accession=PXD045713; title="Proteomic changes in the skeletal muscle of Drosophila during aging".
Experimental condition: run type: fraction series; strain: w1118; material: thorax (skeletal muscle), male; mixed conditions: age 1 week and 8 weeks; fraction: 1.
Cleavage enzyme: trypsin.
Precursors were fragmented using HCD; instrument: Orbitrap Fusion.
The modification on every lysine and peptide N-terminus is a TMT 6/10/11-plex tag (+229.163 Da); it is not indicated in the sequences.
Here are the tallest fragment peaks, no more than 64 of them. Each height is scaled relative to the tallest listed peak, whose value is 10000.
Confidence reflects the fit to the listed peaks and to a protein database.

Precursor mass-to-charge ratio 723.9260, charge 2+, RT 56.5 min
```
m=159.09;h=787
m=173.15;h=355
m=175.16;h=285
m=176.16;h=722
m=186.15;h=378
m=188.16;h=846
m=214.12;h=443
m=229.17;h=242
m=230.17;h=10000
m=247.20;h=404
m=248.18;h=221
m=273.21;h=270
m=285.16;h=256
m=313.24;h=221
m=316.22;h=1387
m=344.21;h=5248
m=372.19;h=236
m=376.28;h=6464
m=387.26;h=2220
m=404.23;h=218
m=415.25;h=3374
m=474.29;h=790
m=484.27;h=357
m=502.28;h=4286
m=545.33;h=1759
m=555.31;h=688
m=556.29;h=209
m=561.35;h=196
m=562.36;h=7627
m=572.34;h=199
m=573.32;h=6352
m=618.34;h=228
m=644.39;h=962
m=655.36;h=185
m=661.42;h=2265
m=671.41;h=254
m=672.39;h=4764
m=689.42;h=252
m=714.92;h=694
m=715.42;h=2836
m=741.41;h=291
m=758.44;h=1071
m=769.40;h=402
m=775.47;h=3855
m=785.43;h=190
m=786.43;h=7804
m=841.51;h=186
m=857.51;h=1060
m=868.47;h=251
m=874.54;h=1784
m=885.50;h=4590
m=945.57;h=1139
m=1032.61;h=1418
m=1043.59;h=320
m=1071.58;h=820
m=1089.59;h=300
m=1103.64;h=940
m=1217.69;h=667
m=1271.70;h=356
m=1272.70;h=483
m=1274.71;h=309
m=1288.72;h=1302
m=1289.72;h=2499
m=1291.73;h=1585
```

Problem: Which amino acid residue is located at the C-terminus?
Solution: That is lysine (K).

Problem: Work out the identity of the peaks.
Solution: 376.28 [y1], 562.36 [y2], 661.42 [y3], 775.47 [y4], 874.54 [y5], 945.57 [y6], 1032.61 [y7], 1103.64 [y8], 344.21 [b1], 415.25 [b2], 502.28 [b3], 573.32 [b4], 672.39 [b5], 786.43 [b6], 885.50 [b7], 1071.58 [b8], 545.33 [y2-NH3], 644.39 [y3-NH3], 758.44 [y4-NH3], 857.51 [y5-NH3], 484.27 [b3-H2O], 555.31 [b4-H2O], 556.29 [b4-NH3], 655.36 [b5-NH3], 769.40 [b6-NH3], 868.47 [b7-NH3], 316.22 [a1], 387.26 [a2], 474.29 [a3], 1043.59 [a8], 714.92 [precursor-H2O++], 715.42 [precursor-NH3++], 214.12 [internal VN], 285.16 [internal AVN], 372.19 [internal SAVN], 159.09 [W immonium], 230.17 [intact tag]

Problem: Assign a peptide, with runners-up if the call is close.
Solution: NASAVNVWK
Confidence: 99%
Other contenders: none

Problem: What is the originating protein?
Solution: Anamorsin homolog (CIAPIN1, Q9V3Y2), residues 133 to 141.

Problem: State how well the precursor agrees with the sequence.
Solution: The deviation from the calculated m/z of 723.9271 is -1.5 ppm.

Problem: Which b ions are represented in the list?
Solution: b1, b2, b3, b4, b5, b6, b7 and b8.

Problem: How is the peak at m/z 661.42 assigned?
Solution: What appears at m/z 661.42 is y3, namely the last 3 residues (VWK), charge 1+.